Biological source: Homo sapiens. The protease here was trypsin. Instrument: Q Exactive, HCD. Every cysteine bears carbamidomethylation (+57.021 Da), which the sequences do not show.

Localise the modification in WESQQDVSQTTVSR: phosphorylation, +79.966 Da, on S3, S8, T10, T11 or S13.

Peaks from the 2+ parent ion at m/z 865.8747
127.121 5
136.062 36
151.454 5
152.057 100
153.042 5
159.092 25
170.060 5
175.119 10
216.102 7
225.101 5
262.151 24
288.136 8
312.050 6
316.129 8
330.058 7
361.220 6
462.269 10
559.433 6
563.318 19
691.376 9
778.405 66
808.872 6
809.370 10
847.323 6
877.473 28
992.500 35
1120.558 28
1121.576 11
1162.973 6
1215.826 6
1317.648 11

So it is S3: WES[+79.9663]QQDVSQTTVSR. Take y7 at 778.405, y8 at 877.473 and y9 at 992.500: this evidence fits S3 and not S8. S3 accounts for y7 at 778.405, y8 at 877.473 and y9 at 992.500, which T10 cannot do. y7 at 778.405, y8 at 877.473 and y9 at 992.500 will fit S3 but will not fit T11.

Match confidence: high
Labelled peaks: 159.092 -> W immonium, 175.119 -> y1, 262.151 -> y2, 288.136 -> a2, 316.129 -> b2, 361.220 -> y3, 462.269 -> y4, 563.318 -> y5, 691.376 -> y6, 778.405 -> y7, 877.473 -> y8, 992.500 -> y9, 1120.558 -> y10, 1317.648 -> y12-H3PO4